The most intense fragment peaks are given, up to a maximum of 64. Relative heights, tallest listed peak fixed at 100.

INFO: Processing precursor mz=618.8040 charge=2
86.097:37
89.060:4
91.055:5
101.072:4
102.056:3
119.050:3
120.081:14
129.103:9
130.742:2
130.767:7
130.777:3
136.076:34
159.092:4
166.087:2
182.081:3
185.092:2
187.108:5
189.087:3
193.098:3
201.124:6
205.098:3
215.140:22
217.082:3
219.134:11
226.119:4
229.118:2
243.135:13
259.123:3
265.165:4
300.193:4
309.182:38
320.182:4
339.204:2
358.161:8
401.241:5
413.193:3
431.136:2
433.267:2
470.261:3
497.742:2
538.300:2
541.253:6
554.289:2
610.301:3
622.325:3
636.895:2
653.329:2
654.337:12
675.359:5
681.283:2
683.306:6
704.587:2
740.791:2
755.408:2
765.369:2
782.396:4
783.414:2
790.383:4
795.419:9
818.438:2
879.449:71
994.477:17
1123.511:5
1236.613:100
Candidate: IEDPQIQAHW (confidence 99%)
Modifications: none
Intensity explained: 40%
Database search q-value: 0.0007
Taxon: Homo sapiens
Precursor neutral mass: 1235.593 Da
Order taken from the database: A8-H9
Peaks accounted for:
205.098 → y1
413.193 → y3
541.253 → y4
654.337 → y5
782.396 → y6
879.449 → y7
994.477 → y8
497.742 → y8^2+
1123.511 → y9
243.135 → b2
358.161 → b3
765.369 → y6-17
215.140 → a2
339.204 → int(PQI)
538.300 → int(PQIQA)
675.359 → int(PQIQAH)
86.097 → imm L/I
101.072 → imm Q
102.056 → imm E
159.092 → imm W

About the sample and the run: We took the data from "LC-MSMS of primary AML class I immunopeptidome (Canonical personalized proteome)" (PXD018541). The sample was taken from Homo sapiens. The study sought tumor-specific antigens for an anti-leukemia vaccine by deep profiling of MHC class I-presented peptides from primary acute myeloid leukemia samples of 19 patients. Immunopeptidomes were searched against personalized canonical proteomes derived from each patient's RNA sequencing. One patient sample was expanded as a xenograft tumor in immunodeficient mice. Conditions of this sample: material: xenograft tumor from NSG mouse; clinical group: acute myeloid leukemia; extract: MHC class I peptides. Digestion: none; peptides measured without protease treatment. Instrument used: Q Exactive HF.